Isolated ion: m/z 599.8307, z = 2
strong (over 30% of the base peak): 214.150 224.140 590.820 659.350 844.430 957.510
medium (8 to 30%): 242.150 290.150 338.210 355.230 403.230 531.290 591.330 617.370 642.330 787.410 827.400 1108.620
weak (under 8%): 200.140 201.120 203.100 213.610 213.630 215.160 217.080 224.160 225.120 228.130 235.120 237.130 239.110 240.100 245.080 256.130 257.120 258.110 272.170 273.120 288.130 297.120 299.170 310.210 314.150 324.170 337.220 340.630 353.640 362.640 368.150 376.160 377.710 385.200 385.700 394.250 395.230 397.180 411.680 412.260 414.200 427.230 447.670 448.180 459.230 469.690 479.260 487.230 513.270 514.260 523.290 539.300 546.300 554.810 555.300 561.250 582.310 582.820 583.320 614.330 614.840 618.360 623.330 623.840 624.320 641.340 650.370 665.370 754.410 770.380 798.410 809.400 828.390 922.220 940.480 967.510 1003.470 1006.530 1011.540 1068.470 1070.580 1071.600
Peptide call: QLLGQQQLDR
Probability: 75%
Competing matches: QILGQQQLDR 25%
Ions assigned, taking the likeliest candidate: 290.150: y2 +DR; 403.230: y3 +L; 531.290: y4 +Q; 659.350: y5 +Q; 787.410: y6 +Q; 844.430: y7 +G; 957.510: y8 +L; 479.260: y8²⁺; 1070.580: y9 +L; 242.150: b2 +QL; 355.230: b3 +L; 412.260: b4 +G; 273.120: y2-NH3; 513.270: y4-H2O; 514.260: y4-NH3; 641.340: y5-H2O; 642.330: y5-NH3; 770.380: y6-NH3; 385.200: y6-H2O²⁺; 385.700: y6-NH3²⁺; 827.400: y7-NH3; 414.200: y7-NH3²⁺; 940.480: y8-NH3; 224.140: b2-H2O; 225.120: b2-NH3; 337.220: b3-H2O; 338.210: b3-NH3; 394.250: b4-H2O; 395.230: b4-NH3; 523.290: b5-NH3; 650.370: b6-H2O; 1006.530: b9-H2O; 590.820: parent-H2O²⁺; 299.170: internal LGQ; 427.230: internal LGQQ

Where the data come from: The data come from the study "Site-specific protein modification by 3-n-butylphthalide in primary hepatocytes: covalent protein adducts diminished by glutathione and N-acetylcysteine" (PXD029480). Source species: Rattus norvegicus. The digest was prepared with trypsin. Tandem mass spectra were obtained on Q Exactive HF-X.